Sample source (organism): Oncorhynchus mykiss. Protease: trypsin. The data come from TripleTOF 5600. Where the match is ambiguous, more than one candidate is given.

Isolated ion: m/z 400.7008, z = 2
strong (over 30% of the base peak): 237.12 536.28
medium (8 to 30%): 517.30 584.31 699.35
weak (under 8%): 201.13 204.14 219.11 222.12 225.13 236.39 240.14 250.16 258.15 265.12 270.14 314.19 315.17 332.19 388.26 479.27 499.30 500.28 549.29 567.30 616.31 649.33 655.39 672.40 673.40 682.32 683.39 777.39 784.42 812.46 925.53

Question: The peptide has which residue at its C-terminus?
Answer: K, that is, lysine.

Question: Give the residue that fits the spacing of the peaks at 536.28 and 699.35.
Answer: Taking the difference yields 163.07, in agreement with tyrosine (Y), residue mass 163.06.

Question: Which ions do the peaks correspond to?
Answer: 536.28 is y5; 237.12 is a2; 699.35 is y6; 265.12 is b2; 479.27 is y4; 315.17 is y3-NH3; 204.14 is y2; 332.19 is y3; 240.14 is y4++; 682.32 is y6-NH3

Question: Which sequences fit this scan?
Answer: TYGFQGK
Confidence: 99%

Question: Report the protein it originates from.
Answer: Mucin-2-like (A0A8K9WUY6), residues 889 to 895 (other genes whose proteins hold it: 4).

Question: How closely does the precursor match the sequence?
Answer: The theoretical value, m/z 400.7005, yields a relative error of +0.7 ppm.